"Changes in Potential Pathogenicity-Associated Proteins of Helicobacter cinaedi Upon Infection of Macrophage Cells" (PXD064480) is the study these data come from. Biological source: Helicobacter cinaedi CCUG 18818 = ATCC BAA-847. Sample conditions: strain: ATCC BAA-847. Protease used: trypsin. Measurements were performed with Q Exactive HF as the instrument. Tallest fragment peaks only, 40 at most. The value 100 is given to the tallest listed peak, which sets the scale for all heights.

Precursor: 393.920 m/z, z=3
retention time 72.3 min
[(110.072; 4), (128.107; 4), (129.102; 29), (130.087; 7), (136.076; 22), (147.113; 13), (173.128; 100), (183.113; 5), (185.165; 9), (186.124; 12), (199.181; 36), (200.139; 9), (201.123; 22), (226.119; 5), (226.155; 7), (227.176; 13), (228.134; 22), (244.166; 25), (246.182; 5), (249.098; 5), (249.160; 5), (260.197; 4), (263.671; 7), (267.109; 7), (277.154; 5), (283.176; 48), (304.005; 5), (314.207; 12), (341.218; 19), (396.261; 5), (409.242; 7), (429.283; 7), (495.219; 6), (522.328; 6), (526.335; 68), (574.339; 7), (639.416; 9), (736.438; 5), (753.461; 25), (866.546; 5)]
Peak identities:
129.102,y1-H2O
130.087,y1-NH3
147.113,y1
173.128,a2
183.113,b2-H2O
186.124,internal GK
199.181,internal LI-CO
200.139,internal IN-CO
201.123,b2
226.155,y2-H2O
227.176,internal LI
228.134,internal IN
244.166,y2
263.671,y5 2+
283.176,internal PGK
314.207,b3
341.218,internal IIN
396.261,internal LPGK
429.283,y4
526.335,y5
639.416,y6
736.438,y7-NH3
753.461,y7
866.546,y8
Peptide call: SLIINLPGKPK
Match confidence: 0.99
Modifications: none
Share of listed intensity explained: 83%
Backbone bonds with an ion: 8 of 10
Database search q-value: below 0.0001
Measured neutral mass: 1178.738 Da